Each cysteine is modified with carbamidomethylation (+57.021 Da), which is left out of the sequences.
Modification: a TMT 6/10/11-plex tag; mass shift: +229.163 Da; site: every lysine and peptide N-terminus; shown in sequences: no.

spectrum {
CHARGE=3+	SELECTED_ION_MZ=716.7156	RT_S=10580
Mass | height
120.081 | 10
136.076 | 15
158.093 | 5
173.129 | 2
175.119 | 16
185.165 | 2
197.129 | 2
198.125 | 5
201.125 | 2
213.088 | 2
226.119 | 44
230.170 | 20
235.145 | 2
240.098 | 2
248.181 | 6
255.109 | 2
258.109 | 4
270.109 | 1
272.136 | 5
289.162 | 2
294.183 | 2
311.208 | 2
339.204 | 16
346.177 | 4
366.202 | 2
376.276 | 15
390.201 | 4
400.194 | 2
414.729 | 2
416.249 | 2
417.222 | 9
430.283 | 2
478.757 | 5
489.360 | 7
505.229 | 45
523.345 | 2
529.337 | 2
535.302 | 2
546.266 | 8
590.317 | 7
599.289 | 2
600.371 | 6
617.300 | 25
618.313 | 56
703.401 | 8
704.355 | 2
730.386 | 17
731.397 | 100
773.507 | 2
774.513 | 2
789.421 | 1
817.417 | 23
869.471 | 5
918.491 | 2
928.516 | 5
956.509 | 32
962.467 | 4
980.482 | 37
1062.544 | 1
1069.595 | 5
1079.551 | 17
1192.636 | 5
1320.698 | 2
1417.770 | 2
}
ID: CDILPQLVYSLAEQNR
Confidence: secure, 99%
Modifications: only the fixed ones
Monoisotopic mass: 2147.1248 Da
Bond coverage: 15 of 15
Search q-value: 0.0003
Neutral mass: 2147.125 Da
Order not shown by the fragments: none
Peak identities: 175.119 -> y_1, 289.162 -> y_2, 417.222 -> y_3, 546.266 -> y_4, 617.300 -> y_5, 730.386 -> y_6, 817.417 -> y_7, 980.482 -> y_8, 1079.551 -> y_9, 1192.636 -> y_10, 1320.698 -> y_11, 390.201 -> b_1, 505.229 -> b_2, 618.313 -> b_3, 731.397 -> b_4, 956.509 -> b_6, 1069.595 -> b_7, 158.093 -> y_1-NH3, 272.136 -> y_2-NH3, 400.194 -> y_3-NH3, 599.289 -> y_5-H2O, 962.467 -> y_8-H2O, 590.317 -> a_3, 703.401 -> a_4, 928.516 -> a_6, 173.129 -> SL-CO internal, 198.125 -> PQ-CO internal, 201.125 -> SL internal, 226.119 -> PQ internal, 240.098 -> EQ-H2O internal, 258.109 -> EQ internal, 339.204 -> LPQ internal, 136.076 -> imm Y, 230.170 -> whole tag

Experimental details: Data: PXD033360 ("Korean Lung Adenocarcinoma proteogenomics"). The sample derives from Homo sapiens. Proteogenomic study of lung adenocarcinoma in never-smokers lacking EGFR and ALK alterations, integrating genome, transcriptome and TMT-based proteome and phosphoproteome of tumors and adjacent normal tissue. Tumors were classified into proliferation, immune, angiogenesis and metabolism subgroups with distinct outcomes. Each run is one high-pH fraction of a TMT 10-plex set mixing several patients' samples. Sample details: material: lung tissue; clinical group: never-smoker lung adenocarcinoma without EGFR or ALK alteration; extract: tryptic peptides, high-pH reversed-phase fraction, global proteome; fraction: 14. The peptides result from digestion with trypsin. For these measurements the instrument was Q Exactive and fragmentation was done by HCD.